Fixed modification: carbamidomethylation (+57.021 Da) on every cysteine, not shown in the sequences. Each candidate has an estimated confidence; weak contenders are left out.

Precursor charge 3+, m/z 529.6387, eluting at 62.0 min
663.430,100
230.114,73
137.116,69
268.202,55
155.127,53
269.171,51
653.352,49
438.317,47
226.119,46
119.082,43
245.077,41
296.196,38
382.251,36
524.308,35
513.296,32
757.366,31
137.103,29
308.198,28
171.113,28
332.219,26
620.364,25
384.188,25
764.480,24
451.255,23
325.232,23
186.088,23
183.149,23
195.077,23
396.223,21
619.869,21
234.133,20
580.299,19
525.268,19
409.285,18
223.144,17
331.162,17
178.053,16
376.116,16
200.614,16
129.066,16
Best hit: TQTPPLGQTPQLGLK(+8.01) (near certain, 99%)
Modified residues: a heavy SILAC label on K15; Chemical formula: C64[13C]6H119N17[15N]2O22; Monoisotopic mass: 1585.8919 Da; Share of listed intensity explained: 43%; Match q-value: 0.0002; Protein: Eukaryotic translation initiation factor 4 gamma 2 (EIF4G2, P78344); Precursor neutral mass: 1585.894 Da
Explained peaks:
137.116  y(1)-H2O
155.127  y(1)
230.114  b(2)
308.198  int(PPL)
325.232  y(3)
331.162  b(3)
332.219  y(6)²⁺
384.188  int(GQTP)
396.223  int(PLGQ)
438.317  y(4)
525.268  b(5)
619.869  y(12)-H2O²⁺
620.364  y(12)-NH3²⁺
663.430  y(6)
764.480  y(7)

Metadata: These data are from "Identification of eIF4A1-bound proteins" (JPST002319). Species of origin: Homo sapiens. The sample: strain: HEK293; material: cells; extract: streptavidin pulldown; silac mix: light naive cells vs heavy SBP-tagged eIF4A1-expressing cells. enzyme=trypsin. MS instrument: Q Exactive.